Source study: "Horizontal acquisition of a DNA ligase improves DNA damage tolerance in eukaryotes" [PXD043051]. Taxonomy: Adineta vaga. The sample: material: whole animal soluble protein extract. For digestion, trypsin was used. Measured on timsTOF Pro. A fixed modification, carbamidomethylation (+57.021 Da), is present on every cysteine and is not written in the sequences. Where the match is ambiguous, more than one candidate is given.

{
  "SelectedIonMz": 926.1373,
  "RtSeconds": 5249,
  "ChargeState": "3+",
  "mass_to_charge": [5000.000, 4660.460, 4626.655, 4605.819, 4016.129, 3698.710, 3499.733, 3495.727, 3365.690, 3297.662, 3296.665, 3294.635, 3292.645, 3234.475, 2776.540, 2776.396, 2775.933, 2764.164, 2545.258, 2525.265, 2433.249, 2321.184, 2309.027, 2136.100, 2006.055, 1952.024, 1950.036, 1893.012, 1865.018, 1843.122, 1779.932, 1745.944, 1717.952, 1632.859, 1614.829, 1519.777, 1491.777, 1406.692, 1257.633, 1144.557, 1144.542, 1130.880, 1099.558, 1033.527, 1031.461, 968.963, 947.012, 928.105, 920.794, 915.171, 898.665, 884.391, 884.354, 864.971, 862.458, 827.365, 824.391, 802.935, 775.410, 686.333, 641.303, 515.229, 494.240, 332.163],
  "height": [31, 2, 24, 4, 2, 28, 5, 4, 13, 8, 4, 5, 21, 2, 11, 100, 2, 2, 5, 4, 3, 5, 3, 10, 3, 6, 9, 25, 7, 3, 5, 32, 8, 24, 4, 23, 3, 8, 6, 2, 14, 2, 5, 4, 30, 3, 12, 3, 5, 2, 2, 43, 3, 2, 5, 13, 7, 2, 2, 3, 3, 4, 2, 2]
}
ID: ANASLTEHPLKDELLLFGGEFFDGR - 0.90
Modifications: none
Chemical formula: C126H190N32O39
Calculated mass: 2775.3868 Da
Share of listed intensity explained: 61%
Order not shown by the fragments: A1-S4, L5-H8, P9-E13, G19-E20, F22-D23, G24-R25
Marked peaks: {"y4": 494.240, "y5": 641.303, "y7": 827.365, "y8": 884.391, "y9": 1031.461, "y10": 1144.542, "y11": 1257.633, "y21": 2433.249, "b8": 824.391, "b13": 1406.692, "b14": 1519.777, "b15": 1632.859, "b16": 1745.944, "b17": 1893.012, "b17++": 947.012, "b18": 1950.036, "b20": 2136.100, "b23": 2545.258, "b16-NH3++": 864.971, "a14": 1491.777, "a16": 1717.952, "a17": 1865.018, "prec": 2776.396}